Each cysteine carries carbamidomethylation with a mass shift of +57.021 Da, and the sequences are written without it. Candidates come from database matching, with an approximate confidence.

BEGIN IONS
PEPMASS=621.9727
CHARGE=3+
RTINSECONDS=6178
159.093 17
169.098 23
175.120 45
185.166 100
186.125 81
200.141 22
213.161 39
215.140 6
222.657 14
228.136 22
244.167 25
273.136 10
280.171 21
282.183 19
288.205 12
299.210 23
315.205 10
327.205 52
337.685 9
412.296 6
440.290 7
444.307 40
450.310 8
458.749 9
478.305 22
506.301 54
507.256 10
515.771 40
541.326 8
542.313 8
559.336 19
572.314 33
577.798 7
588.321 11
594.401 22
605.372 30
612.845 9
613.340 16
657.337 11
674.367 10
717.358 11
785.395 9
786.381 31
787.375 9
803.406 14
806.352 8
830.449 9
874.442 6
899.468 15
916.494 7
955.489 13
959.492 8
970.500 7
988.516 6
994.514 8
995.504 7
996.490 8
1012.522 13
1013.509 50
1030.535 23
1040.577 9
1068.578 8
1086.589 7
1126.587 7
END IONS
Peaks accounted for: 244.17 y(2) | 315.21 y(3) | 588.32 y(5) | 717.36 y(6) | 830.45 y(7) | 959.49 y(8) | 806.35 b(6) | 273.14 a(2) | 159.09 imm. W
Top hit: NWDKDFVELEWSAPK 0.90
Formula: C87H122N20O26; Calculated mass: 1862.8839 Da; Precursor mass error: +6.6 ppm; Matched intensity: 9%; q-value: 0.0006; From protein: Hemolin (A0A8R2M820); Species: Bombyx mori; Neutral mass: 1862.896 Da; Order not fixed by the main ion series: N1-F6, W11-S12, P14-K15

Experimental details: Sample from Bombyx mori. Sample conditions: material: whole animal; time: egg, freshly laid (white); stage: egg. Digestion was done with trypsin. Data were collected with HCD fragmentation on Orbitrap Exploris 480.